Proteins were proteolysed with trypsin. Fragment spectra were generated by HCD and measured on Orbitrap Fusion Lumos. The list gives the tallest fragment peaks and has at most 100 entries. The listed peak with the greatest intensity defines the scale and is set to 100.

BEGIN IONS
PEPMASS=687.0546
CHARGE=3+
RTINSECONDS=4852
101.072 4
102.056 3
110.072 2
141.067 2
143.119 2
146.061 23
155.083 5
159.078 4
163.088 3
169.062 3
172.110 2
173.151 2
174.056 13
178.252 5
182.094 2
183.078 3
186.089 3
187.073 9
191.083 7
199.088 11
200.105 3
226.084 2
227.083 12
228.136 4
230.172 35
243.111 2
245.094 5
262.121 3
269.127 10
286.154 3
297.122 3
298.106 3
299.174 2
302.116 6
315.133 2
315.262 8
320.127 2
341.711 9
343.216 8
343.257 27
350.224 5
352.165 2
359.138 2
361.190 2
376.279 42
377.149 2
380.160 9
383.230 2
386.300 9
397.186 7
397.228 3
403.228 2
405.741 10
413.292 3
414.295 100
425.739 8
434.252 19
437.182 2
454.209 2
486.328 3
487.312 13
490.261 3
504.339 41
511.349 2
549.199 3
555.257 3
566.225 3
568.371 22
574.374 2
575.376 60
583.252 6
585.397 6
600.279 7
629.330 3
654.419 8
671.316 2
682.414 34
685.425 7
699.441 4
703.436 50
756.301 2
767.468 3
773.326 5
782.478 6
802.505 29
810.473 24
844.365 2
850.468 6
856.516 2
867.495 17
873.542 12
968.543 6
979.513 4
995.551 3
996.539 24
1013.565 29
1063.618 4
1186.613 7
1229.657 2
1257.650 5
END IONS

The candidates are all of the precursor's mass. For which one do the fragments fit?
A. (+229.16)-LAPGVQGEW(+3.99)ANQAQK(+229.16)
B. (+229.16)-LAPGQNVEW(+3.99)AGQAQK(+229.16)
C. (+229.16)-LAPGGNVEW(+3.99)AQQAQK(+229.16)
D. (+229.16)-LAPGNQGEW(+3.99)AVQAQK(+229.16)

Answer: D
Matching b and y ions: 8 for A, 9 for B, 8 for C and 17 for D.

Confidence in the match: 0.90
Peak assignments:
- b2, 414.295
- y3, 575.376
- y4, 703.436
- y1, 376.279
- y2, 504.339
- tag ion, 230.172
- b5, 682.414
- y5, 802.505
- b1, 343.257
- b6, 810.473
- b8, 996.539
- b4, 568.371
- b7, 867.495
- y2-NH3, 487.312
- y6, 873.542
- internal PGN, 269.127
- internal GE, 187.073
- a2, 386.300
- a1, 315.262
- a5, 654.419
- y4-H2O, 685.425
- b9, 1186.613
- internal PGNQ, 397.186
- internal EW(+3.99)-H2O, 302.116
- a8, 968.543
- a6, 782.478
- internal PGNQGE, 583.252
- b7-NH3, 850.468
- b10, 1257.650
- internal PG, 155.083
- immonium Q, 101.072
- b8-NH3, 979.513
- internal GE-CO, 159.078
- internal VQ, 228.136
- y7, 1063.618
- internal W(+3.99)A, 262.121
- immonium E, 102.056
- internal QGE-H2O, 297.122
- y2-H2O, 486.328
- internal QG, 186.089
- internal QA, 200.105
- internal GE-H2O, 169.062
- internal AVQ, 299.174
- internal GEW(+3.99)-H2O, 359.138
- internal QGE, 315.133
- y6-NH3, 856.516
- b3, 511.349
- internal NQ, 243.111
- internal W(+3.99)AV, 361.190
- internal EW(+3.99), 320.127
- internal QA-CO, 172.110
- internal GEW(+3.99), 377.149
- internal PGNQG, 454.209
- a10, 1229.657